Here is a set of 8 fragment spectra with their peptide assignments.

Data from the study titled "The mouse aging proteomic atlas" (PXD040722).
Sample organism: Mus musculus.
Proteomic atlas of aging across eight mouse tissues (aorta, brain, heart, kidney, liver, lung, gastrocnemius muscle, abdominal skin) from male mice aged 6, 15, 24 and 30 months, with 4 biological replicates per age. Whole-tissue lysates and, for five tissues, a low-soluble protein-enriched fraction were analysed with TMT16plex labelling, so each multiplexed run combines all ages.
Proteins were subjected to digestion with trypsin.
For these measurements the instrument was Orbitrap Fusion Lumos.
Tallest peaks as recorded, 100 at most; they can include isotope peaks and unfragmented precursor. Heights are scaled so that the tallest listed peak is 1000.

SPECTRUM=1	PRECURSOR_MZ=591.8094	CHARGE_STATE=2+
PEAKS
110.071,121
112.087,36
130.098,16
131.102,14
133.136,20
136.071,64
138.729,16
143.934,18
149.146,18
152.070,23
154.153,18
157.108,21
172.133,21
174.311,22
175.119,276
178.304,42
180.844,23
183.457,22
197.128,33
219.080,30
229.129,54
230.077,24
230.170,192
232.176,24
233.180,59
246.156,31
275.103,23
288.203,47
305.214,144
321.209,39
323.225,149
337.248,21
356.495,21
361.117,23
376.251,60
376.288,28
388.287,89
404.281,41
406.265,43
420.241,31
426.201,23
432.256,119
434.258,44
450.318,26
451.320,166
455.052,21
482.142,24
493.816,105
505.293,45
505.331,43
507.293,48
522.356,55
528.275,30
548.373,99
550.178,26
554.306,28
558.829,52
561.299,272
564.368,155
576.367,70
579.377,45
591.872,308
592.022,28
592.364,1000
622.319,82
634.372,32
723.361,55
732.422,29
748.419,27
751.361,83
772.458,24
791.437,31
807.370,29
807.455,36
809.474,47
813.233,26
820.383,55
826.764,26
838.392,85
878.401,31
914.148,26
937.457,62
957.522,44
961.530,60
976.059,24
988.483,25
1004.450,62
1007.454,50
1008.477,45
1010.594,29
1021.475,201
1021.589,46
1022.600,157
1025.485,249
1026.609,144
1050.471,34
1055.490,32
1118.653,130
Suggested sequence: [TMTpro]-AMDESVAR (firm, 99%)
Mods: a TMTpro tag on the N-terminus; Monoisotopic mass: 1181.6035 Da; Precursor error: +0.6 ppm; Share of listed intensity explained: 21%; Order not shown by the fragments: none
Labelled peaks:
y1	175.119
y2	246.156
y4	432.256
y5	561.299
y7	807.370
b1	376.251
b2	507.293
b3	622.319
b4	751.361
b5	838.392
b6	937.457
y1-H2O	157.108
y2-NH3	229.129
b5-H2O	820.383
imm. R-NH3	112.087
tag ion	305.214
tag reporter	133.136

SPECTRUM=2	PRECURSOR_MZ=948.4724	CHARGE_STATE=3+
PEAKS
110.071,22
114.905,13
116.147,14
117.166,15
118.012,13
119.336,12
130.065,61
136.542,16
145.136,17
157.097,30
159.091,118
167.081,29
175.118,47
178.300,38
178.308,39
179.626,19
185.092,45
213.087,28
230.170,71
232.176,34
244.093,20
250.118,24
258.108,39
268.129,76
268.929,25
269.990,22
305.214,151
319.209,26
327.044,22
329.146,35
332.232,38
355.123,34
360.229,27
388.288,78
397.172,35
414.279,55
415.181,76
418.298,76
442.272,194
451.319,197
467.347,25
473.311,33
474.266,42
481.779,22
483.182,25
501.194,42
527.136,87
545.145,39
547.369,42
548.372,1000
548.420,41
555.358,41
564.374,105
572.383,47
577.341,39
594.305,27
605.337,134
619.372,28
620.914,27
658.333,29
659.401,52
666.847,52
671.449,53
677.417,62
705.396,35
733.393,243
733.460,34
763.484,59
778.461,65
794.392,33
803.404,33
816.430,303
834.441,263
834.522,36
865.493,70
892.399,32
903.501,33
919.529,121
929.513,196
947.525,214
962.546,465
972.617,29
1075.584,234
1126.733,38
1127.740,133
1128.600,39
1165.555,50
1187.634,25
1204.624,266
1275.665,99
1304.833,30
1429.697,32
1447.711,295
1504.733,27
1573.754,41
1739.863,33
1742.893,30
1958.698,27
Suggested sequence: [+304.2071]-HYQTIQEAGDWC[+45.9877]VPSTEPK[+304.2071] (good, 90%)
Labelled peaks:
y1	451.319
y2	548.372
y3	677.417
y4	778.461
y5	865.493
y6	962.546
y6^2	481.779
b1	442.272
b2	605.337
b3	733.393
b4	834.441
b5^2	474.266
b6	1075.584
b7	1204.624
b8	1275.665
b9^2	666.847
b10	1447.711
y3-H2O	659.401
b4-H2O	816.430
b5-H2O	929.513
b7-NH3^2	594.305
b9-NH3^2	658.333
b10-H2O	1429.697
a1	414.279
a2	577.341
a3	705.396
int(PS-CO)	157.097
int(PS-H2O)	167.081
int(PS)	185.092
int(AGD)	244.093
int(QE)	258.108
int(QEA)	329.146
int(PSTE)	415.181
imm. H	110.071
imm. W	159.091
tag ion	305.214

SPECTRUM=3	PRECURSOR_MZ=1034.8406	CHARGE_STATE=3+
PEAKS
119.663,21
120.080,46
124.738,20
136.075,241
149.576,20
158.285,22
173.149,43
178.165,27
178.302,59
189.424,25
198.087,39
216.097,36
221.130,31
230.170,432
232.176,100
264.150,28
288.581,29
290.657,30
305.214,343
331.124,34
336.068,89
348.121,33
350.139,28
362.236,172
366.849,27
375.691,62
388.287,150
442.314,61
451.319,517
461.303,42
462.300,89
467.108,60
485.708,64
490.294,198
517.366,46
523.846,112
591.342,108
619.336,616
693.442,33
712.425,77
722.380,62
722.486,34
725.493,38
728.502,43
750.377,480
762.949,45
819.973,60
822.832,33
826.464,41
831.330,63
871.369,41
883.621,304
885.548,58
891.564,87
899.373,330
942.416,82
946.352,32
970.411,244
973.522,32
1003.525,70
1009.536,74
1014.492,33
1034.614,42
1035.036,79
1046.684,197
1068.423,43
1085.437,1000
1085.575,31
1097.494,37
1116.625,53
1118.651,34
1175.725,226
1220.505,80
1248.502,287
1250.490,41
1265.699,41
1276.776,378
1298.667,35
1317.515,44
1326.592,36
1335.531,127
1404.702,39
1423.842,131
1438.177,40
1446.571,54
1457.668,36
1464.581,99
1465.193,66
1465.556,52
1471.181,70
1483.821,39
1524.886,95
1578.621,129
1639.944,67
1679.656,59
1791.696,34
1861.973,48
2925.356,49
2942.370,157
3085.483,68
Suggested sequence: [+304.2071]-GQEMC[+45.9877]ADYSENTFTEYK[+304.2071]K[+304.2071] (good, 90%)
Labelled peaks:
y1	451.319
y2	883.621
y2^2	442.314
y3	1046.684
y3^2	523.846
y4	1175.725
y5	1276.776
y6	1423.842
y6^2	712.425
y7	1524.886
y7^2	762.949
y8^2	819.973
y11^2	1009.536
b1	362.236
b2	490.294
b3	619.336
b4	750.377
b5	899.373
b6	970.411
b7	1085.437
b8	1248.502
b9	1335.531
b10	1464.581
b11	1578.621
b12	1679.656
b17^2	1326.592
b9-H2O	1317.515
b10-H2O	1446.571
a2	462.300
a3	591.342
a4	722.380
a6	942.416
a8	1220.505
int(NT-H2O)	198.087
int(NT)	216.097
int(SEN)	331.124
int(C[+45.9877]AD)	336.068
int(MC[+45.9877]AD)	467.108
int(TEYK[+304.2071])	826.464
imm. F	120.080
imm. Y	136.075
tag ion	305.214

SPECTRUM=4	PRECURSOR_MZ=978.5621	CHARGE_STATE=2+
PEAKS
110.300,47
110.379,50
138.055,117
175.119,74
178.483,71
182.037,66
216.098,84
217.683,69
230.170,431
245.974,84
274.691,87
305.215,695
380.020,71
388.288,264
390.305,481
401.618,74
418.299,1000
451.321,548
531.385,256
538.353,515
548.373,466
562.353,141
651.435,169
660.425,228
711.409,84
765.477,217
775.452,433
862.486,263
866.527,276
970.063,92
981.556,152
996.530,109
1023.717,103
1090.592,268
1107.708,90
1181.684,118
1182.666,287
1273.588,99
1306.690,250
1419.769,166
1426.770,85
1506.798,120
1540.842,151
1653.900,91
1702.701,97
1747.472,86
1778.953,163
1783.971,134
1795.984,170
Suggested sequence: [TMTpro]-ILEDSLDTNLSK[TMTpro] (firm, 99%)
Mods: a TMTpro tag on the N-terminus and a TMTpro tag on K12; Monoisotopic mass: 1955.1072 Da; Precursor error: +1.2 ppm; Share of listed intensity explained: 55%; Order not shown by the fragments: none
Labelled peaks:
y1	451.321
y2	538.353
y3	651.435
y4	765.477
y5	866.527
y6	981.556
b1	418.299
b2	531.385
b3	660.425
b4	775.452
b5	862.486
b7	1090.592
a1	390.305
int(TN)	216.098
tag ion	305.215

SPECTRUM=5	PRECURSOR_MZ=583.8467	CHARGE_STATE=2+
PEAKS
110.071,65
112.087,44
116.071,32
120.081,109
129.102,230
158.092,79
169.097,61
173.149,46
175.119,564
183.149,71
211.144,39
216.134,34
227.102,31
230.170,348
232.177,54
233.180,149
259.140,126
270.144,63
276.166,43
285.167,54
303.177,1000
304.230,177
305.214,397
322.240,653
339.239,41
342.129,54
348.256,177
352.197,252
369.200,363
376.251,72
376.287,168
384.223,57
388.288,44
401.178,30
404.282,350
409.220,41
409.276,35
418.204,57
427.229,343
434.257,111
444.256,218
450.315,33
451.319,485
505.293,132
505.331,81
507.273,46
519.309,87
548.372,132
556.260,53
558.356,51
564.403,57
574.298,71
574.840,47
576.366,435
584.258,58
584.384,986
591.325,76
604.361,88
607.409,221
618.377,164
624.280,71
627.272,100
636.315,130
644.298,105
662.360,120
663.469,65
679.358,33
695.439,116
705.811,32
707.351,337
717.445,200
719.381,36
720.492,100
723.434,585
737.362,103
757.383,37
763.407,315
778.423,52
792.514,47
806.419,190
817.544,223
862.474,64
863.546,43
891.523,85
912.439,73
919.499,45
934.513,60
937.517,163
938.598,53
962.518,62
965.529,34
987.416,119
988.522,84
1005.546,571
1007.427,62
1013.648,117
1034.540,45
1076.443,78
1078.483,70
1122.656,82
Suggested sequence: [TMTpro]-VTAFPATR (firm, 99%)
Mods: a TMTpro tag on the N-terminus; Monoisotopic mass: 1165.6780 Da; Precursor error: +0.7 ppm; Share of listed intensity explained: 31%; Order not shown by the fragments: P5-A6
Labelled peaks:
y1	175.119
y2	276.166
y4	444.256
y5	591.325
y6	662.360
y7	763.407
b1	404.282
b2	505.331
b3	576.366
b4	723.434
b6	891.523
y1-NH3	158.092
y2-NH3	259.140
y4-NH3	427.229
y5-NH3	574.298
b3-H2O	558.356
a1	376.287
a3	548.372
a4	695.439
prec-H2O^2	574.840
int(PAT)	270.144
imm. R-NH3	112.087
imm. F	120.081
tag ion	305.214

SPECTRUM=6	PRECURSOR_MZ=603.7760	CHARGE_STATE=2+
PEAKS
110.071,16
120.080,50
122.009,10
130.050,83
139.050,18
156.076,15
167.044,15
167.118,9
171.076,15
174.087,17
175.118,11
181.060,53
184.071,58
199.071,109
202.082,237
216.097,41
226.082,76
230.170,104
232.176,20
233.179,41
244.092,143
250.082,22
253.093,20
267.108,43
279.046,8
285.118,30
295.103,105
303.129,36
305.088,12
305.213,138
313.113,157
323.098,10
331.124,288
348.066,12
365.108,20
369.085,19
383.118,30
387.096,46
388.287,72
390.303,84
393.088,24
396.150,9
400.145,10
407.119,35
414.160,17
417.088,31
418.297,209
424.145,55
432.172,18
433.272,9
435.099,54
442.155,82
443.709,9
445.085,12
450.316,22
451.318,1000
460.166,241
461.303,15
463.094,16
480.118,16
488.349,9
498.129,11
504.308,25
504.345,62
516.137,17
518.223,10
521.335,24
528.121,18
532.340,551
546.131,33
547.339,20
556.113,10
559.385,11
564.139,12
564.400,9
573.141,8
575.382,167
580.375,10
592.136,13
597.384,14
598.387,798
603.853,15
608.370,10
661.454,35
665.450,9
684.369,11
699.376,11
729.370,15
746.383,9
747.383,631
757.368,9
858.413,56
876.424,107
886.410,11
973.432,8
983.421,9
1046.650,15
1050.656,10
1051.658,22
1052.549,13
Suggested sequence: [+42.0106]-SSNEC[+45.9877]FK[+304.2071] (good, 90%)
Labelled peaks:
y1	451.318
y2	598.387
y3	747.383
y4	876.424
b3	331.124
b4	460.166
y2-H2O	580.375
y3-H2O	729.370
y4-H2O	858.413
y5-NH3	973.432
b2-H2O	199.071
b3-H2O	313.113
b4-H2O	442.155
b5-NH3	592.136
a3	303.129
a4	432.172
int(SN-CO)	174.087
int(SN-H2O)	184.071
int(SN)	202.082
int(NE-CO)	216.097
int(NE-H2O)	226.082
int(NE)	244.092
int(EC[+45.9877])	279.046
int(NEC[+45.9877])	393.088
int(SNEC[+45.9877])	480.118
imm. F	120.080
tag ion	305.213

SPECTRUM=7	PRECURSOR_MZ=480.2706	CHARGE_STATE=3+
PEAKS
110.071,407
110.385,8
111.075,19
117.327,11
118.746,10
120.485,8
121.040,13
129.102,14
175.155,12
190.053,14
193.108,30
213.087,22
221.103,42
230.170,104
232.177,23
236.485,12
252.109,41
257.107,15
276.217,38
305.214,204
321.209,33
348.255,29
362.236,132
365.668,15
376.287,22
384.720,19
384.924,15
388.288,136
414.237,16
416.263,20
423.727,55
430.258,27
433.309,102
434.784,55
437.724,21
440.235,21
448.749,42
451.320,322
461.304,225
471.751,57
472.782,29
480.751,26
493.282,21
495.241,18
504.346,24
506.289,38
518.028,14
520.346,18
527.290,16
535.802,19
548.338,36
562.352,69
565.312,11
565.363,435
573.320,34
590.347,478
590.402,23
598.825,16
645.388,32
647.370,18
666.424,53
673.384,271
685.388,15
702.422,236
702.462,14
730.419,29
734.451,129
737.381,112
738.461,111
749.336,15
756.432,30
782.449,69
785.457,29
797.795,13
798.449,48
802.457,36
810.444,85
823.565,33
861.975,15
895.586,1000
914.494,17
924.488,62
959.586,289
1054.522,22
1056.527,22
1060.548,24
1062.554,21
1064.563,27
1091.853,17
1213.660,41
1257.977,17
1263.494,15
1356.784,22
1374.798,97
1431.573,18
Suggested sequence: [TMTpro]-GVEM[Oxidation]HNK[TMTpro] (firm, 99%)
Mods: a TMTpro tag on the N-terminus, oxidation on M4 and a TMTpro tag on K7; Monoisotopic mass: 1437.7895 Da; Precursor error: +0.3 ppm; Share of listed intensity explained: 48%; Order not shown by the fragments: none
Labelled peaks:
y1	451.320
y2	565.363
y3	702.422
b1	362.236
b2	461.304
b3	590.347
b4	737.381
b5^2	437.724
y2-NH3	548.338
y4-CH4SO	785.457
y6-NH3	1060.548
b4-CH4SO	673.384
b5-CH4SO	810.444
b6-CH4SO	924.488
a2	433.309
a3	562.352
imm. H	110.071
tag ion	305.214
imm. H+i	111.075

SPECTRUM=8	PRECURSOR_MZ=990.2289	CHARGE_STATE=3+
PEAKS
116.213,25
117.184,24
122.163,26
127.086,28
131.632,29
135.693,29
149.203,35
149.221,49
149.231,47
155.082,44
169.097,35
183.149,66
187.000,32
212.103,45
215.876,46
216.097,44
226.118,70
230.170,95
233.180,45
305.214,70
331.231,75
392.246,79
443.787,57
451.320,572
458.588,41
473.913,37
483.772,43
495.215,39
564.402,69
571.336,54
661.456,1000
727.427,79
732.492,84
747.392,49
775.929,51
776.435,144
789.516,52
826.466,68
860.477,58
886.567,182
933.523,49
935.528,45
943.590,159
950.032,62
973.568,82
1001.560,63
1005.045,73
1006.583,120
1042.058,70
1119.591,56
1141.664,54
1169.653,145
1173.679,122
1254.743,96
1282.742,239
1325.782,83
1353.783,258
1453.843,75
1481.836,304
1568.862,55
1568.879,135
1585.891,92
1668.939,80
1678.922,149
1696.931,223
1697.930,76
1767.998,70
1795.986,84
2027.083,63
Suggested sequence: [TMTpro]-SPRPTSAPAIAQSQVTEGPGAPIK[TMTpro] (firm, 99%)
Mods: a TMTpro tag on the N-terminus and a TMTpro tag on K24; Monoisotopic mass: 2967.6639 Da; Precursor error: +0.3 ppm; Share of listed intensity explained: 75%; Order not shown by the fragments: P2-A7, P8-A9, T16-E17
Labelled peaks:
y1	451.320
y2	564.402
y3	661.456
y3^2	331.231
y4	732.492
y5	789.516
y6	886.567
y6^2	443.787
y7	943.590
y9	1173.679
b1	392.246
b7	1001.560
b9	1169.653
b10	1282.742
b11	1353.783
b12	1481.836
b13	1568.879
b14	1696.931
b15	1795.986
b18^2	1042.058
y10-H2O	1254.743
b5-NH3	826.466
b13-H2O^2	775.929
b14-H2O	1678.922
a7	973.568
a9	1141.664
a11	1325.782
a12	1453.843
a14	1668.939
a15	1767.998
int(GP-CO)	127.086
int(GP)	155.082
int(AP)	169.097
int(GPG)	212.103
int(QS)	216.097
int(PGA)	226.118
tag ion	305.214
b14+i	1697.930